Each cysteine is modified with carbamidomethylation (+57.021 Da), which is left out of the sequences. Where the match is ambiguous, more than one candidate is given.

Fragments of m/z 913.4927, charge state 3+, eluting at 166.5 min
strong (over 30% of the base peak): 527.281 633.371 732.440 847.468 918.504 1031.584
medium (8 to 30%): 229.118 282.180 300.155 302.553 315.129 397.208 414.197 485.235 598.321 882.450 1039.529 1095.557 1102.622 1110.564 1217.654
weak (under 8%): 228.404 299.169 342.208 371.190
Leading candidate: IDAAGVAPLADTLAEIDAIADVPTFLR
ID confidence: secure, 99%
Other candidates: none close
Chemical formula: C123H200N30O40 | Calculated monoisotopic mass: 2737.4538 Da | Precursor mass error: +0.9 ppm | Explained intensity: 85% | Bond coverage: 13 of 26 | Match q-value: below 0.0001 | Measured neutral mass: 2737.456 Da
Ions assigned:
mz,ion
229.118,b2
282.180,internal APL
299.169,internal AAGV
300.155,b3
315.129,internal DAAG
371.190,b4
397.208,internal PLAD
527.281,b6
598.321,b7
633.371,y5
732.440,y6
847.468,y7
918.504,y8
1031.584,y9
1095.557,b12
1102.622,y10
1217.654,y11

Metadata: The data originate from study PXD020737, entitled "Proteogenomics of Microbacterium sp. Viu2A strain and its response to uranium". Material from Microbacterium sp. was analysed. Conditions of this sample: strain: Viu2A. Proteins were subjected to digestion with trypsin. Acquired on Q Exactive HF.